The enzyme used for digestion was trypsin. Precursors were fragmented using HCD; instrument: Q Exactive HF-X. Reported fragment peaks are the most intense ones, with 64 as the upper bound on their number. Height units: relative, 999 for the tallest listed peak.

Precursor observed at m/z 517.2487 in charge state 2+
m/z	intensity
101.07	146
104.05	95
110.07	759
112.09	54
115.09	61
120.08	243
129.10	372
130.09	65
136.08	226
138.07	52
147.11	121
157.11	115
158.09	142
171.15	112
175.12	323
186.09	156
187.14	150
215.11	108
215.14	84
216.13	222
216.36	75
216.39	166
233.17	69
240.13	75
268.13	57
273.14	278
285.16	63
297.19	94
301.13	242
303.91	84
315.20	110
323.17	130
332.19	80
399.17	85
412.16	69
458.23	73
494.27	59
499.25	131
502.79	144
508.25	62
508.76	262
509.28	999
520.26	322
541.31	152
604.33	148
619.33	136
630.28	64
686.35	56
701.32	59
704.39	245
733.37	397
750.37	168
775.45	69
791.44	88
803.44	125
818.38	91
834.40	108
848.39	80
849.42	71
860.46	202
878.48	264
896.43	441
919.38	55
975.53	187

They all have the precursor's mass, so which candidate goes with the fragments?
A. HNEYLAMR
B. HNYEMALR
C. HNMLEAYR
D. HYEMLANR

The peptide is HYEMLANR (D). Ion matches (b and y): 2 for A, 3 for B, 2 for C and 5 for D.

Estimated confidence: very high, 98%
Fragment ions: y1 at 175.12; y5 at 604.33; y6 at 733.37; y7 at 896.43; b2 at 301.13; y1-H2O at 157.11; y1-NH3 at 158.09; b3-H2O at 412.16; a2 at 273.14; precursor-H2O(2+) at 508.25; M immonium at 104.05; H immonium at 110.07; R-NH3 immonium at 112.09; Y immonium at 136.08
Likely also present: RSSPIYVGR (2+), giving y4 at 494.27; b5 at 541.31; y7 at 791.44; b7 at 803.44; b8 at 860.46; y8 at 878.48